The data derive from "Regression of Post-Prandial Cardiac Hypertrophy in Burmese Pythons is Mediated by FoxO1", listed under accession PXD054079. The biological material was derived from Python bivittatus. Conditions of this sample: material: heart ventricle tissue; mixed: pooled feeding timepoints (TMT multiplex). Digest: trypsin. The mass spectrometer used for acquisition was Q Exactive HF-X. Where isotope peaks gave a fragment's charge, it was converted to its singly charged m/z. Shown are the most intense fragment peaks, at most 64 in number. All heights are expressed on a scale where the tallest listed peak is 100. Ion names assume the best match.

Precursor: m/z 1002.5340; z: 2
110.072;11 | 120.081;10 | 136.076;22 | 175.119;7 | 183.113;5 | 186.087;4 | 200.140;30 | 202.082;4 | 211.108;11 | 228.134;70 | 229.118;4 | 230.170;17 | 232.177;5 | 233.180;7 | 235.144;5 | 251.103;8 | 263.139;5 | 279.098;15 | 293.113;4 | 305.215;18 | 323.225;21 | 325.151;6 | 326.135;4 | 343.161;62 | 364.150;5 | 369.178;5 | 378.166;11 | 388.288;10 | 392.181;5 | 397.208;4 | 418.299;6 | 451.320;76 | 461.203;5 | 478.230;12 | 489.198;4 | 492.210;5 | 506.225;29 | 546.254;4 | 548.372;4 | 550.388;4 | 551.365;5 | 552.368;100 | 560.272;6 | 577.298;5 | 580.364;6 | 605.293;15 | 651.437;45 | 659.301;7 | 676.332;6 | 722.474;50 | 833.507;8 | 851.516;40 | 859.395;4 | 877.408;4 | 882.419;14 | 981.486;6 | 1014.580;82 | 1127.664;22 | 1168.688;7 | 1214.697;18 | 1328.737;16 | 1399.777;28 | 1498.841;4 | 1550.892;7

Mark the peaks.
451.320 y(1)
552.368 y(2)
651.437 y(3)
722.474 y(4)
851.516 y(5)
1014.580 y(6)
1127.664 y(7)
1214.697 y(8)
1328.737 y(9)
1399.777 y(10)
1498.841 y(11)
228.134 b(2)
343.161 b(3)
506.225 b(4)
605.293 b(5)
676.332 b(6)
877.408 b(8)
833.507 y(5)-H2O
211.108 b(2)-NH3
325.151 b(3)-H2O
326.135 b(3)-NH3
489.198 b(4)-NH3
659.301 b(6)-NH3
859.395 b(8)-H2O
200.140 a(2)
478.230 a(4)
577.298 a(5)
186.087 internal AN
202.082 internal NS
229.118 internal LD
235.144 internal YV-CO
251.103 internal DY-CO
263.139 internal YV
279.098 internal DY
293.113 internal YE
364.150 internal YEA
378.166 internal DYV
392.181 internal LDY
136.076 immonium Y
305.215 tag ion

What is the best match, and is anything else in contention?
* NLDYVANSIYEAVTK(+304.21), 0.99

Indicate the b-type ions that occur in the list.
b2, b3, b4, b5, b6 and b8.

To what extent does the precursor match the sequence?
Computed m/z 1002.5341, giving -0.1 ppm error.